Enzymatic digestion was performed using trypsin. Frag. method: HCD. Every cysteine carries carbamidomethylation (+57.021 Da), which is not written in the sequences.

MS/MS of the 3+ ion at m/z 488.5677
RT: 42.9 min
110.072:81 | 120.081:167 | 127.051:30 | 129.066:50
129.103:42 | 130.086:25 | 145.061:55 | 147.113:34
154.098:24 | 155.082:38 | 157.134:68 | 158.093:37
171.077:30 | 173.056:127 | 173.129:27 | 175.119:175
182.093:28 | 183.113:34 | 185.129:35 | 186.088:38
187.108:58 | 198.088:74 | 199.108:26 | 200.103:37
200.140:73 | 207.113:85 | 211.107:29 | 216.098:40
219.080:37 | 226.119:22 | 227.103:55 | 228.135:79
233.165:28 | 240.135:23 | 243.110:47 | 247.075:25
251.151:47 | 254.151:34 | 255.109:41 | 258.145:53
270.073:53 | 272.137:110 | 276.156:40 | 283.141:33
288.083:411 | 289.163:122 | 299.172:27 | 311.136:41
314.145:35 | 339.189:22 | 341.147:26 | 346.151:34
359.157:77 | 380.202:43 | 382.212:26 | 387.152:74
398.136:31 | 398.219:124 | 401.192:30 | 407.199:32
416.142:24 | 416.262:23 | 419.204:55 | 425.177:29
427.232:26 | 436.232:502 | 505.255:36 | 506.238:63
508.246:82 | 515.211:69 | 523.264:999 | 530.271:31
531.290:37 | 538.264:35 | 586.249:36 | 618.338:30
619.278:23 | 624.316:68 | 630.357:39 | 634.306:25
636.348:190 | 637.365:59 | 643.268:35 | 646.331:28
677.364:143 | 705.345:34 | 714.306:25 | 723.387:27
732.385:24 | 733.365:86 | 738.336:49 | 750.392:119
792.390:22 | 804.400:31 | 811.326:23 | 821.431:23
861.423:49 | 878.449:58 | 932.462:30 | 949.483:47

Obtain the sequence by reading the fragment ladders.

Neutral precursor mass: 1462.681 Da, from m/z 488.5677 at charge 3+.

Start at 19.018 (water plus a proton) and follow the y series from the C-terminus:
y1 175.119: +156.101 = R
y2 289.163: +114.044 = N
y3 436.232: +147.069 = F
y4 523.264: +87.032 = S
y5 636.348: +113.084 = L/I
y6 750.392: +114.044 = N
y7 821.431: +71.039 = A
y8 878.449: +57.018 = G
y9 949.483: +71.034 = A
MH+ - last y ion: 514.21 = a stretch that the mass alone does not identify

b ladder as read from the N-terminus, with a proton (1.007) as the base:
b2 173.056: +172.049 = a gap that fits D + G (order open)
b3 288.083: +115.027 = D
b4 387.152: +99.069 = V
b5 515.211: +128.059 = Q
b6 586.249: +71.038 = A
b7 643.268: +57.019 = G
b8 714.306: +71.038 = A

What the steps support is [gap 172.049]DVQAGANLSFNR; they leave the rest open. L stands for leucine or isoleucine, which have the same mass.

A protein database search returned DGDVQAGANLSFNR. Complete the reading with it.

172.049: DG, 172.048 by calculation
The peptide's calculated mass is 1462.680 Da.

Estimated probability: 99%
Identified fragments:
120.08 imm F
129.07 int(AG)
145.06 a2
158.09 y1-NH3
173.06 b2
175.12 y1
186.09 int(AN)
200.10 int(QA)
200.14 int(VQ-CO)
228.14 int(VQ)
243.11 int(GAN)
270.07 b3-H2O
272.14 y2-NH3
288.08 b3
289.16 y2
299.17 int(VQA)
314.15 int(AGAN)
359.16 a4
387.15 b4
419.20 y3-NH3
436.23 y3
505.26 y4-H2O
506.24 y4-NH3
515.21 b5
523.26 y4
530.27 y10-H2O++
586.25 b6
618.34 y5-H2O
636.35 y5
643.27 b7
646.33 y12++
714.31 b8
732.39 y6-H2O
733.37 y6-NH3
750.39 y6
804.40 y7-NH3
811.33 b9-NH3
821.43 y7
861.42 y8-NH3
878.45 y8
932.46 y9-NH3
949.48 y9